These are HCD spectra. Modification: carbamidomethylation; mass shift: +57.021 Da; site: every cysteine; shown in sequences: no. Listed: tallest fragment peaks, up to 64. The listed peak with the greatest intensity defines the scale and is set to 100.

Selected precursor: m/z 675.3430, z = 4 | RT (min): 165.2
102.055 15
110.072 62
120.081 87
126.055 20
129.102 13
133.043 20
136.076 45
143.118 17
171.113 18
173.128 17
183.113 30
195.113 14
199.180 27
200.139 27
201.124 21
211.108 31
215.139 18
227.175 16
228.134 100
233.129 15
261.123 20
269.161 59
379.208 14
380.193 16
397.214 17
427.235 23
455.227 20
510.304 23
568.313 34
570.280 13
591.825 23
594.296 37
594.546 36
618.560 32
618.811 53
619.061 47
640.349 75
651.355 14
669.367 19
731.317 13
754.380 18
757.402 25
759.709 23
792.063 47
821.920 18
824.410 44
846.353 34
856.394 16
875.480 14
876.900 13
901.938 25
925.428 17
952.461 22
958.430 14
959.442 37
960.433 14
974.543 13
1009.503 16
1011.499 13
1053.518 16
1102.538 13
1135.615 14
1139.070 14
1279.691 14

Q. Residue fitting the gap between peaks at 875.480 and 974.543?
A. A gap of 99.063 fits valine (V), residue mass 99.068.

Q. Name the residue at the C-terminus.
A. Residue: leucine or isoleucine (L/I).

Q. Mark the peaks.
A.
b2 228.134
imm(F) 120.081
y11 2+ 640.349
imm(H) 110.072
y2 269.161
y21 4+ iso1 618.811
y21 4+ iso2 619.061
y20 3+ 792.063
imm(Y) 136.076
y21 3+ 824.410
y20 4+ 594.296
y20 4+ iso1 594.546
int. PPPYL 568.313
y21 4+ 618.560
b2-NH3 211.108
int. IL-CO 199.180
a2 200.139
y13 2+ 757.402
y15 2+ 901.938
y19 3+ 759.709
y4 510.304
y10 2+ 591.825
y11 3+ 427.235
y16 2+ 952.461
int. PPPY 455.227
imm(C(cam)) 133.043
int. PY 261.123
int. AV 171.113
y14 2+ 821.920
int. LT 215.139
int. AV-CO 143.118
y3-NH3 380.193
int. IL 227.175
int. PY-CO 233.129
imm(E) 102.055
y11 1279.691
y19 2+ 1139.070
y3-H2O 379.208
y7 875.480
int. PP 195.113
y8 974.543

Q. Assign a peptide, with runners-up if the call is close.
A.
* INPPPYLTCESFPHAVDHILQHL	0.99